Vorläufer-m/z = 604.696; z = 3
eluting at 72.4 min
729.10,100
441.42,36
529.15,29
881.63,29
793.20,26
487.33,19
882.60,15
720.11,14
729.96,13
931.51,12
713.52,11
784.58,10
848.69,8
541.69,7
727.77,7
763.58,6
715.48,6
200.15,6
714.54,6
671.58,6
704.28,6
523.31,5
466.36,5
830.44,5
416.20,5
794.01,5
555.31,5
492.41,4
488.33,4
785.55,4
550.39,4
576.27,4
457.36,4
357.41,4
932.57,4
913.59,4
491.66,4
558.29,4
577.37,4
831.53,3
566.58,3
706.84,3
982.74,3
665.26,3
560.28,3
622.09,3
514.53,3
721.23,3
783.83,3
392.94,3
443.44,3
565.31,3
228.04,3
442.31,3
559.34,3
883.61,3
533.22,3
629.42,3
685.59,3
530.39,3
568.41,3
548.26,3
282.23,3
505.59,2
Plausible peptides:
1) NIKPETFTPALIALKR - 99%
Calculated mass: 1811.0669 Da
Matched intensity: 66%
Backbone bonds with an ion: 7 of 15
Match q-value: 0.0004
Protein's organism: Mesomycoplasma hyopneumoniae
Precursor neutral mass: 1811.066 Da
Order not shown by the fragments: N1-I2, P4-F7, A13-R16
Ion assignments: y4 at 487.33, y6 at 713.52, y7 at 784.58, y8 at 881.63, y8²⁺ at 441.42, y9 at 982.74, y13²⁺ at 729.10, y14²⁺ at 793.20, y14³⁺ at 529.15, b7 at 830.44, b8 at 931.51, b8²⁺ at 466.36, b10²⁺ at 550.39, y13-H2O²⁺ at 720.11, a2 at 200.15, y4+i at 488.33, y6+i at 714.54, y7+i at 785.55, b7+i at 831.53, y8+i at 882.60, b8+i at 932.57

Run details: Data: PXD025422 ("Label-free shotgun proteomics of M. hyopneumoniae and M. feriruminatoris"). Organisms in this study: Mesomycoplasma hyopneumoniae 232 and Mycoplasma feriruminatoris. Sample details: strain: 232; material: cells; medium: Hayflick medium without glucose with 0.5% sodium pyruvate; time: 48 h growth. Enzymatic digestion was performed using trypsin. The instrument was LTQ Orbitrap Velos, and the fragmentation method was CID. Expect fragment mass errors of up to 0.5 m/z.